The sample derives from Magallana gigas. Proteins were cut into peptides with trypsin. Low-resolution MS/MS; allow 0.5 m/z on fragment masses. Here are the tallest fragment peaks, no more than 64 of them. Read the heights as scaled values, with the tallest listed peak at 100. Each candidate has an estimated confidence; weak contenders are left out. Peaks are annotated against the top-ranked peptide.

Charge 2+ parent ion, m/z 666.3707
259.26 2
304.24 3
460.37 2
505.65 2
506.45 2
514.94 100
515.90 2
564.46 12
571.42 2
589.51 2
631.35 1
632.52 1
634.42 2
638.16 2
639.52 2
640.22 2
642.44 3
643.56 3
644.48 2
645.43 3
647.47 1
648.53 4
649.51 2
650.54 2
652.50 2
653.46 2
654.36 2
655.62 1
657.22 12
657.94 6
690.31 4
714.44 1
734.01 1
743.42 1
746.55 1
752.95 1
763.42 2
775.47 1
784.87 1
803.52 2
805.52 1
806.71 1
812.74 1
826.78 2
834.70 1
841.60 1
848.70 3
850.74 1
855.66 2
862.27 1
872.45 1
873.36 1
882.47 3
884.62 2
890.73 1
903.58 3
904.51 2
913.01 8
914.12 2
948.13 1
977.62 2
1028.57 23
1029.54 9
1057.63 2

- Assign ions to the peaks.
  304.24 b3 | 514.94 y9++ | 564.46 y10++ | 589.51 y5 | 642.44 b6 | 657.22 p-H2O++ | 690.31 y6 | 803.52 y7 | 1028.57 y9 | 1029.54 y9 isotope

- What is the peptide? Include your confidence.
  GFVPQLTESVVR 99%